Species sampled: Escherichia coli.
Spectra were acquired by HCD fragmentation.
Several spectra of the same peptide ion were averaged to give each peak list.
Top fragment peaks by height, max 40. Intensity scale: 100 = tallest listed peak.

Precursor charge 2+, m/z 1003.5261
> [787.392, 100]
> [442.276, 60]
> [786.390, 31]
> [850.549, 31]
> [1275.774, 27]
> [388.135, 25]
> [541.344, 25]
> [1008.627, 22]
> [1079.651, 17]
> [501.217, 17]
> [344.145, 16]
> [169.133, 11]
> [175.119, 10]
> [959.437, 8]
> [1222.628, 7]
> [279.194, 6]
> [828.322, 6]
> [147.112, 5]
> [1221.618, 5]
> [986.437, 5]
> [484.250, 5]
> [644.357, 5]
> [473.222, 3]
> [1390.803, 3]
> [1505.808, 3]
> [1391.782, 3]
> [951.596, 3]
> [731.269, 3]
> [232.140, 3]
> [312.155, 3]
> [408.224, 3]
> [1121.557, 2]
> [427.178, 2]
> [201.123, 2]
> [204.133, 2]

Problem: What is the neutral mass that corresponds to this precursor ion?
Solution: 2005.038 Da = 2 × (m/z − 1.00728).

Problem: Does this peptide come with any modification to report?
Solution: Yes. To be listed: cyclised carbamidomethylation on C1.

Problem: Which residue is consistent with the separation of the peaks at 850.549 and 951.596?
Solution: A difference of 101.047 is observed; it matches threonine (T), residue mass 101.048.

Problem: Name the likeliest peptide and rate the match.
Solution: C[Pyro-carbamidomethyl]MIIDDPVAGTPLVVPLGR
Assignment confidence: near certain

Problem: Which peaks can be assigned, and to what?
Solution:
  175.119 y(1)
  232.140 y(2)
  312.155 internal DPV
  344.145 internal IDD
  388.135 b(3)
  427.178 internal DDPV
  442.276 y(4)
  473.222 a(4)
  501.217 b(4)
  541.344 y(5)
  731.269 b(6)
  828.322 b(7)
  850.549 y(8)
  951.596 y(9)
  1008.627 y(10)
  1079.651 y(11)
  1275.774 y(13)
  1390.803 y(14)

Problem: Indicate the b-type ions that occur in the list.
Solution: b3, b4, b6 and b7.

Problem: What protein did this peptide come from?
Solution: Ferric enterobactin transport ATP-binding protein FepC (fepC, P23878), residues 245 to 263.

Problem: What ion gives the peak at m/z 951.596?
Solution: mz=951.596; ion=y(9); description=the last 9 residues (TPLVVPLGR), charge 1+